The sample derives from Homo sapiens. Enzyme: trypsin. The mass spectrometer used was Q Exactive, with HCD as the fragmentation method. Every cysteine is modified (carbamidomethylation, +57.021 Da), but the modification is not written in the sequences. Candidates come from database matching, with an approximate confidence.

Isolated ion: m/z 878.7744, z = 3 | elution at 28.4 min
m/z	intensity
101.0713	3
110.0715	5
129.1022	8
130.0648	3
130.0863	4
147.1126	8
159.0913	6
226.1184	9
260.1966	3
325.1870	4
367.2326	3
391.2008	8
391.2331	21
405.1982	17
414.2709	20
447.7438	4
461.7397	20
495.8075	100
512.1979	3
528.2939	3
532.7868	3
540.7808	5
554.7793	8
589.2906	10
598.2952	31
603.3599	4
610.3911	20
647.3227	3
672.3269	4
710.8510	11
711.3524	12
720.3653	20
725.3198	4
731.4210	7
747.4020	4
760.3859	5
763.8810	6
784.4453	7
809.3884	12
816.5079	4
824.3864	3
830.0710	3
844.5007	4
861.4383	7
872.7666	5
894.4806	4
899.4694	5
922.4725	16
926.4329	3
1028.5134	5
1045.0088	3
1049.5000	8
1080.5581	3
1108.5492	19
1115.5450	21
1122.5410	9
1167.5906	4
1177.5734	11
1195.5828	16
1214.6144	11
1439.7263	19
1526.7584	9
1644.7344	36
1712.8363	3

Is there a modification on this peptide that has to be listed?
No, nothing to report.

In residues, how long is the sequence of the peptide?
23 residues.

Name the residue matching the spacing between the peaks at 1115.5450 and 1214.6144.
The observed gap, 99.0694, agrees with the residue mass of valine (V), 99.0684.

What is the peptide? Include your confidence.
IDRGETHLWSPQVSEDGKAHPFK (confidence 99%)

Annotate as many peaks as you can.
ion	m/z
immonium Q	101.0713
immonium H	110.0715
y1-H2O	129.1022
y1-NH3	130.0863
y1	147.1126
immonium W	159.0913
int. PQ	226.1184
int. PQV	325.1870
y3	391.2331
b7(2+)	405.1982
b8(2+)	461.7397
y4	528.2939
b9(2+)	554.7793
b10-H2O(2+)	589.2906
b10(2+)	598.2952
b6	672.3269
b12(2+)	710.8510
b12(2+) 13C	711.3524
y13(2+)	720.3653
b13(2+)	760.3859
y14(2+)	763.8810
y7	784.4453
b7	809.3884
parent-H2O(3+)	872.7666
a8	894.4806
y8	899.4694
b8	922.4725
y9	1028.5134
b19-H2O(2+)	1045.0088
a9	1080.5581
b9	1108.5492
y10	1115.5450
b20(2+)	1122.5410
a10	1167.5906
b10-H2O	1177.5734
b10	1195.5828
y11	1214.6144
y13	1439.7263
y14	1526.7584
y15	1712.8363

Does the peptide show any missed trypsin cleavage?
Total missed: 2 (after R3 and K18).

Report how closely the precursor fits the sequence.
The calculated value is m/z 878.7735, and the resulting error is +1.0 ppm.

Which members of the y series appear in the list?
y1, y3, y4, y7, y8, y9, y10, y11, y13, y14 and y15.